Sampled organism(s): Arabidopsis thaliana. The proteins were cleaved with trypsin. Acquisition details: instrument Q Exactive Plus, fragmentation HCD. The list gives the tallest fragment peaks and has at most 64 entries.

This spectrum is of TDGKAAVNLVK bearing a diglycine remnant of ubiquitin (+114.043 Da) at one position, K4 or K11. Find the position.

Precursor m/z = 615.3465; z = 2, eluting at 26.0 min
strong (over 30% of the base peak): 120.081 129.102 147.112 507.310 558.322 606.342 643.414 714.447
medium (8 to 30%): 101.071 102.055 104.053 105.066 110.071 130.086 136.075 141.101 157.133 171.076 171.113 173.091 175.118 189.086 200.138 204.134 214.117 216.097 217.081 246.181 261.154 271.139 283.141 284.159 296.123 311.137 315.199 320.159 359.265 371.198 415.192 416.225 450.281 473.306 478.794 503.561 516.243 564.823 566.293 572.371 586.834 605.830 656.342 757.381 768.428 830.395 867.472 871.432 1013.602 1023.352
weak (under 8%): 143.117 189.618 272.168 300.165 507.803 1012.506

The modification resides on K4; written in full, TDGK[GG]AAVNLVK. With the modification on K4 there is a fit to y1 at 147.112, y6 at 643.414 and y7 at 714.447; with it on K11 there is not.

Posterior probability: 99%
Peak assignments: y7 at 714.447, y1 at 147.112, y1-H2O at 129.102, y6 at 643.414, y9^2 at 507.310, precursor-H2O^2 at 606.342, y1-NH3 at 130.086, y9 at 1013.602, b4 at 516.243, y8^2 at 478.794, b2 at 217.081, y4 at 473.306, y2 at 246.181, int. VN at 214.117, y5 at 572.371, b7 at 757.381, y10^2 at 564.823, a2 at 189.086, b8 at 871.432, int. AV at 171.113, y3 at 359.265, int. DGK[GG] at 415.192, int. GK[GG] at 300.165, int. AV-CO at 143.117